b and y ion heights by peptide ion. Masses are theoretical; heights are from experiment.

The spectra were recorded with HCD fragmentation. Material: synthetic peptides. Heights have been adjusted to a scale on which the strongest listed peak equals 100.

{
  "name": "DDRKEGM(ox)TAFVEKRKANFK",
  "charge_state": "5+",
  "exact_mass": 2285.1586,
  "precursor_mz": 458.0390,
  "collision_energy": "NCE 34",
  "mz": [147.113,231.061,240.134,294.181,297.856,317.140,322.654,340.870,351.164,373.893,382.232,387.162,408.224,422.915,424.682,446.280,446.594,475.206,480.277,510.724,510.801,515.257,560.335,584.259,607.356,633.870,669.388,701.321,719.912,763.457,848.357,891.552,1020.595],
  "i": [37,7,10,17,13,2,7,3,10,11,13,7,8,9,10,50,7,17,7,13,100,9,82,12,6,65,18,4,6,5,5,4,6],
  "annotation": ["y1","b2","y4^2","y2","y7^3","b8^3","b5^2","y8^3","b6^2","y9^3","y6^2","b3","y3","y10^3","b7^2","y7^2","y11^3","b8^2","y12^3","b9^2","y8^2","b4","y9^2","b10^2","y5","y10^2","y11^2","b6","y12^2","y6","b7","y7","y8"]
}

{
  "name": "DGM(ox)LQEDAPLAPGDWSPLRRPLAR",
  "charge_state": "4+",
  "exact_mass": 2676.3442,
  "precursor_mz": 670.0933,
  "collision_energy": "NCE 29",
  "mz": [173.056,175.119,320.091,417.919,433.175,507.620,531.299,561.234,601.344,625.023,626.375,663.366,690.276,706.380,712.399,749.066,760.926,786.761,796.444,852.986,876.340,901.513,937.031,994.545,1059.066],
  "i": [2,10,89,7,14,43,18,7,90,45,32,43,6,70,5,40,100,37,37,15,6,49,12,9,5],
  "annotation": ["b2","y1","b3","y10^3","b4","y13^3","y14^3","b5","y16^3","y17^3","y10^2","y18^3","b6","y19^3","y12^2","y20^3","y13^2","y21^3","y14^2","y15^2","b8","y16^2","y17^2","y18^2","y19^2"]
}

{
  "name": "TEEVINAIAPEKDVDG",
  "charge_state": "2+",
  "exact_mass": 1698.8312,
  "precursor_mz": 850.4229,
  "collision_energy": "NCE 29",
  "mz": [191.066,231.098,290.135,360.140,459.209,472.240,533.257,572.293,662.299,686.336,705.859,757.373,759.352,830.389,870.457,941.494,943.473,1014.510,1128.553,1167.589,1241.637,1340.706,1410.711,1469.748,1509.780],
  "i": [8,55,2,91,59,1,18,13,3,4,6,28,100,66,8,5,22,15,31,1,20,6,8,5,2],
  "annotation": ["y2","b2","y3","b3","b4","y9^2","y5","b5","y6","b6","b13^2","b7","y7","y8","b8","b9","y9","y10","y11","b11","y12","y13","b13","y14","b14"]
}

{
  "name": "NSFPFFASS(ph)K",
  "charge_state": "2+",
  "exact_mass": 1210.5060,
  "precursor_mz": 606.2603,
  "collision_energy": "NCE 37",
  "mz": [147.113,202.082,314.111,349.151,472.180,619.249,863.370],
  "i": [100,87,32,63,17,12,40],
  "annotation": ["y1","b2","y2","b3","y4","y5","y7"]
}